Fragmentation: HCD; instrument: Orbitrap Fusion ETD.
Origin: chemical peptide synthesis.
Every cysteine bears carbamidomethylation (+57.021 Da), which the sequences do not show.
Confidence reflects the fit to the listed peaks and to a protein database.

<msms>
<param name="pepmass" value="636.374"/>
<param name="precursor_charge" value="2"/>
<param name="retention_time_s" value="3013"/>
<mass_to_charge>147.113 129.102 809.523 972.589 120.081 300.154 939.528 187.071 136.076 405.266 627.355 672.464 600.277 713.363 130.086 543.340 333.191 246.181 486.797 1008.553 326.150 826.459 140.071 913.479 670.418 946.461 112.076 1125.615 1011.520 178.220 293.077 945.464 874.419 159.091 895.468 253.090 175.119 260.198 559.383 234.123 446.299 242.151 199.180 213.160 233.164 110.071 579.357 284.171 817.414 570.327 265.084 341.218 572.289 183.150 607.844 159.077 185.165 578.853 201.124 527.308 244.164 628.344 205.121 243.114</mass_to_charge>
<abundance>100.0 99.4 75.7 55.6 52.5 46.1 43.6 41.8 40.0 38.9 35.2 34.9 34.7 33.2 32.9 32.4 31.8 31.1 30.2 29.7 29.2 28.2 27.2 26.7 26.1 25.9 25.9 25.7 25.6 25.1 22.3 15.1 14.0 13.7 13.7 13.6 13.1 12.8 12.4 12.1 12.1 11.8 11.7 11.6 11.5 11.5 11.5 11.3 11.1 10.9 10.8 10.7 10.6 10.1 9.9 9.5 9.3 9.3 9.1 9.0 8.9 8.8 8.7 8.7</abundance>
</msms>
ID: DALYHLLSIVK
Reliability: very high, 99%
PTMs: none
Share of listed intensity explained: 57%
Cleavages seen: 10 of 10
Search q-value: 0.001
Precursor neutral mass: 1270.733 Da
Fragment assignments: Imm-H 110.071; y1-H2O 129.102; y1-NH3 130.086; Imm-Y 136.076; y1 147.113; a2 159.077; int IV-CO 185.165; b2 187.071; int LS 201.124; int IV 213.160; y2 246.181; b3 300.154; y7²⁺ 405.266; y4 446.299; y8²⁺ 486.797; y9²⁺ 543.340; y5 559.383; a5 572.289; y10²⁺ 578.853; y10²⁺+i 579.357; b5 600.277; y6 672.464; b6 713.363; y7 809.523; b8-H2O 895.468; b8 913.479; y8 972.589; b9-H2O 1008.553